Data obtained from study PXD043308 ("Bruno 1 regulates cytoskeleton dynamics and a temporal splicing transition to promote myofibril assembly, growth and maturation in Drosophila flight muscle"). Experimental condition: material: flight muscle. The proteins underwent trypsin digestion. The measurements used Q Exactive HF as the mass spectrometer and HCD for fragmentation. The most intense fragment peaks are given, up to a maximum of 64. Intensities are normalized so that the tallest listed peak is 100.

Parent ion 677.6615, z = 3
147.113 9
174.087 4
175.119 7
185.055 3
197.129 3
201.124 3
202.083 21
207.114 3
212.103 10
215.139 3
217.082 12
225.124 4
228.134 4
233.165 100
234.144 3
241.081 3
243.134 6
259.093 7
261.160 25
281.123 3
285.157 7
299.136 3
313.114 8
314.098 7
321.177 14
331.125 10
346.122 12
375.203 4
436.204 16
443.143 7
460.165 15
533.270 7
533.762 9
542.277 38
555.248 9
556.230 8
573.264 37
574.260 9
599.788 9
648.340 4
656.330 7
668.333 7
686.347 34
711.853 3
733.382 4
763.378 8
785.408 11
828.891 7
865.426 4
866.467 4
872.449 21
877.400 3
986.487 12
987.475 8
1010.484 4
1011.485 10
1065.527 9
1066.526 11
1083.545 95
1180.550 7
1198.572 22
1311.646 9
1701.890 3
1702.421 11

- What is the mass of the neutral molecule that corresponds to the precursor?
  Using (m/z − 1.00728) × 3, the mass is 2029.963 Da.

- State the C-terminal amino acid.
  K, lysine.

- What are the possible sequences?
  FLNSEELDPNSVLHDSSK, almost certain, 99%

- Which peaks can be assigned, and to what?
  147.113 -> y1; 234.144 -> y2; 321.177 -> y3; 436.204 -> y4; 573.264 -> y5; 686.347 -> y6; 785.408 -> y7; 872.449 -> y8; 986.487 -> y9; 1083.545 -> y10; 542.277 -> y10++; 1198.572 -> y11; 599.788 -> y11++; 1311.646 -> y12; 656.330 -> y12++; 828.891 -> y15++; 261.160 -> b2; 375.203 -> b3; 555.248 -> y5-H2O; 556.230 -> y5-NH3; 668.333 -> y6-H2O; 1065.527 -> y10-H2O; 1066.526 -> y10-NH3; 533.270 -> y10-H2O++; 533.762 -> y10-NH3++; 1180.550 -> y11-H2O; 711.853 -> y13-H2O++; 877.400 -> y16-NH3++; 233.165 -> a2; 174.087 -> internal NS-CO; 202.083 -> internal NS; 212.103 -> internal PN; 215.139 -> internal EL-CO; 217.082 -> internal SE; 225.124 -> internal EL-H2O; 228.134 -> internal LN; 241.081 -> internal EE-H2O; 243.134 -> internal EL; 259.093 -> internal EE; 281.123 -> internal PNS-H2O; 299.136 -> internal PNS; 313.114 -> internal NSE-H2O; 331.125 -> internal NSE; 346.122 -> internal SEE; 460.165 -> internal NSEE

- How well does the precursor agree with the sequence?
  The m/z should be 677.6604 in theory, so the error is +1.7 ppm.